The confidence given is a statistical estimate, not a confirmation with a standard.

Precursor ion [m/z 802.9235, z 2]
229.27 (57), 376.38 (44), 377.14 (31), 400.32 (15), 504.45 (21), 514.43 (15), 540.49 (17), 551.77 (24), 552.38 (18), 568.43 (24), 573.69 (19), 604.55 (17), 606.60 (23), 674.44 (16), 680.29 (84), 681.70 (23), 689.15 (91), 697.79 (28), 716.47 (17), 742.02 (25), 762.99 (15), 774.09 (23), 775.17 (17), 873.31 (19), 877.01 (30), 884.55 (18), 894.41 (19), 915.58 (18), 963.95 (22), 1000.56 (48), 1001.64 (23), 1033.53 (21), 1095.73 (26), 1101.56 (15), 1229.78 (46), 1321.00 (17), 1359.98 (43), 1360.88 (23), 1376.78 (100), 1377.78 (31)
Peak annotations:
| m/z | ion |
|---|---|
| 229.27 | y(2) |
| 376.38 | y(3) |
| 504.45 | y(4) |
| 540.49 | a(5) |
| 568.43 | b(5) |
| 689.15 | b(12)(2+) |
| 884.55 | b(8)-17 |
| 1000.56 | b(9) |
| 1001.64 | b(9) 13C |
| 1101.56 | b(10) |
| 1229.78 | b(11) |
| 1376.78 | b(12) |
| 1377.78 | b(12) 13C |
Suggested sequence: QRPSVFGEVTQFPL (prob. 85%)
Mods: none
Molecular formula: C74H113N19O21
Precursor mass error: -2.1 ppm
Matched intensity: 45%
Observed mass: 1603.832 Da
Order not fixed by the main ion series: Q1-V5, F6-V9, P13-L14

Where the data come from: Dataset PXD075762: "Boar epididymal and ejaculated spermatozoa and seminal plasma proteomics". The sample was obtained from Sus scrofa domesticus. Recorded for this sample: strain: Pietrain; material: epididymal spermatozoa; health: mature fertile; fraction: gel band 17; extract: SDS extraction, SDS-PAGE in-gel tryptic digest. The enzyme used for digestion was trypsin. Instrument = LTQ Orbitrap Velos; fragmentation = CID. MS2 resolution: low (0.5 m/z tolerance).